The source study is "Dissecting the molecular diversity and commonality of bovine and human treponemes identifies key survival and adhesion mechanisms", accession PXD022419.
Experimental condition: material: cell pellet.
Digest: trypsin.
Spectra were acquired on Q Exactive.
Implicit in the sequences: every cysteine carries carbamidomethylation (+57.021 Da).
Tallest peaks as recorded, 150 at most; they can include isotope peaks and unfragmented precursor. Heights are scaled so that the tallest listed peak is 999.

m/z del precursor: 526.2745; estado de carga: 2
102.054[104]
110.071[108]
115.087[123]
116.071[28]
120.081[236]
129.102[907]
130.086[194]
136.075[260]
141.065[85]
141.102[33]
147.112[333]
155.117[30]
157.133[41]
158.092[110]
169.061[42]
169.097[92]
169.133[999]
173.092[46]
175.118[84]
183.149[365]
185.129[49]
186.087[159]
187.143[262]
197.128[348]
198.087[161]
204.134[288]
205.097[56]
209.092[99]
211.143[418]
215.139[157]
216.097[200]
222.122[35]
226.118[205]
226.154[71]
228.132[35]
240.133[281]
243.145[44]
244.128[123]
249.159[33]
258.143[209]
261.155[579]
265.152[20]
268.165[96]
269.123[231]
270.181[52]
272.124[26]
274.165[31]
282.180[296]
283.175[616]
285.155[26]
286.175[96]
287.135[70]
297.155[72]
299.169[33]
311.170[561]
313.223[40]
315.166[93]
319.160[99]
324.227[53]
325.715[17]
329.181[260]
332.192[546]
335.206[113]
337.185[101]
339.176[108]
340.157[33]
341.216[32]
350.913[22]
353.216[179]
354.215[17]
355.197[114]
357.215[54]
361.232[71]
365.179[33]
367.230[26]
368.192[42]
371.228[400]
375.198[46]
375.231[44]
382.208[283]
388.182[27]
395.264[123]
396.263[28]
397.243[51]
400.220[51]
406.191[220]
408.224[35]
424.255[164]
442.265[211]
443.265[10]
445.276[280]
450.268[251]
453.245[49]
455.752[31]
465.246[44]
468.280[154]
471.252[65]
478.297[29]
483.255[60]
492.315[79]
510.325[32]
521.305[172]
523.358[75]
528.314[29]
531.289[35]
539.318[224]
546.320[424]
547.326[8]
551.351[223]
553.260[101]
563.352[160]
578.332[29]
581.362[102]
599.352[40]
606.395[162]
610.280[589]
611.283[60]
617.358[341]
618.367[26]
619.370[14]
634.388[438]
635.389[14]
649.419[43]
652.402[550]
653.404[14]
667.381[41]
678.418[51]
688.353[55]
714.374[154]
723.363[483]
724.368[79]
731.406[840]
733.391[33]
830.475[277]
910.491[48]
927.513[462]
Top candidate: GGTIIGFSDGK
Confidence: 99%
Mods: none; Calculated mass: 1050.5346 Da; Precursor error: -0.1 ppm; Intensity explained: 24%; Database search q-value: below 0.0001; From protein: Uncharacterized protein (HMPREF9195_00170, A0AA87NSF9); Residues: 184-194; Residues whose order the peaks leave open: G1-T3
Peaks accounted for: y1 at 147.112, y2 at 204.134, y3 at 319.160, y4 at 406.191, y5 at 553.260, y6 at 610.280, y7 at 723.363, b3 at 216.097, b4 at 329.181, b5 at 442.265, b8 at 733.391, y1-H2O at 129.102, y1-NH3 at 130.086, y4-H2O at 388.182, b3-H2O at 198.087, b4-H2O at 311.170, b5-H2O at 424.255, immonium F at 120.081, b5 isotope at 443.265, y6 isotope at 611.283, y7 isotope at 724.368
Further peaks fit a co-eluting peptide: EKLPLAPVNATLANK, charge 3, m/z 526.98; its peaks: b2 at 258.143, y2 at 261.155, y3 at 332.192, b3 at 371.228, y4 at 445.276, b4 at 468.280, y5 at 546.320, b5 at 581.362, y6 at 617.358, b6 at 652.402, y7 at 731.406, y8 at 830.475